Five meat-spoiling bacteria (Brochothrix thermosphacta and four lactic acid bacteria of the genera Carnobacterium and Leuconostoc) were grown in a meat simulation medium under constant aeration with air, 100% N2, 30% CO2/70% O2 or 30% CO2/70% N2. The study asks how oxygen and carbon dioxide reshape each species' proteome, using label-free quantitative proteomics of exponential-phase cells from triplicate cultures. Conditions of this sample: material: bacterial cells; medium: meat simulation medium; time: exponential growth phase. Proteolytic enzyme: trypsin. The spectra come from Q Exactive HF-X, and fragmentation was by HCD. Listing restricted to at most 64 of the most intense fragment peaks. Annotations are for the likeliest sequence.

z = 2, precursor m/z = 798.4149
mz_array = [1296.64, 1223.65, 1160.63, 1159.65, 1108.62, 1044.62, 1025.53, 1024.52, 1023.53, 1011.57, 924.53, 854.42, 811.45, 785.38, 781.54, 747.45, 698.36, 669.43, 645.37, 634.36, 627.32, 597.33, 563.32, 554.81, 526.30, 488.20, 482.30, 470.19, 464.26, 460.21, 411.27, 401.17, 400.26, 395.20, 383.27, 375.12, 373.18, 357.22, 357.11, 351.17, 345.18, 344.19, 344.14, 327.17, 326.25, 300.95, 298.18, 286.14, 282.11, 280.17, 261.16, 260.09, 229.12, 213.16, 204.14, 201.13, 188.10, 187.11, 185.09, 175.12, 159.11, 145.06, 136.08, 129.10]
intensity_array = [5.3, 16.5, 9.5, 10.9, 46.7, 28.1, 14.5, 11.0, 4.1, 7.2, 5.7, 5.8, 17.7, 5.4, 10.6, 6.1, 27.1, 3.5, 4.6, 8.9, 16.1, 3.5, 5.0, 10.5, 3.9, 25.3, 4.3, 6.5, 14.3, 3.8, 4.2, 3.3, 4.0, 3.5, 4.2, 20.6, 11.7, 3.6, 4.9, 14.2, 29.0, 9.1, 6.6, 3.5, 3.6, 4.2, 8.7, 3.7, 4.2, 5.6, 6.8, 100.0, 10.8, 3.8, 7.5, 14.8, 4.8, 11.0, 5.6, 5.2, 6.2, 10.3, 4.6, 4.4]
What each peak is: 129.10 -> y1-H2O, 136.08 -> Imm-Y, 145.06 -> b2, 185.09 -> int. PS, 187.11 -> y2-NH3, 201.13 -> int. SL, 204.14 -> y2, 229.12 -> int. DI, 260.09 -> b3, 280.17 -> int. PSL-H2O, 286.14 -> int. GDI, 298.18 -> int. PSL, 345.18 -> a4, 351.17 -> y3, 373.18 -> b4, 400.26 -> y4-CH4SO, 401.17 -> int. GDID, 411.27 -> int. PSLI, 460.21 -> a5, 464.26 -> y4, 470.19 -> b5-H2O, 482.30 -> int. PSLIA, 488.20 -> b5, 554.81 -> y10 2+, 563.32 -> y5-CH4SO, 627.32 -> y5, 634.36 -> y6-CH4SO, 698.36 -> y6, 747.45 -> y7-CH4SO, 785.38 -> b8, 811.45 -> y7, 924.53 -> y8, 1011.57 -> y9, 1044.62 -> y10-CH4SO, 1108.62 -> y10, 1159.65 -> y11-CH4SO, 1223.65 -> y11
Call: SGDIDPSLIAYLM(+15.99)GK
ID confidence: very high, 99%
Not ruled out: none close
Modifications: oxidation on M13
Molecular formula: C70H114N16O24S
Monoisotopic mass: 1594.7913 Da
Precursor mass error: +15.0 ppm
Matched intensity: 75%
Bond coverage: 12 of 14
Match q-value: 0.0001
Neutral mass: 1594.815 Da
Residues the ladder does not order: S1-G2, G14-K15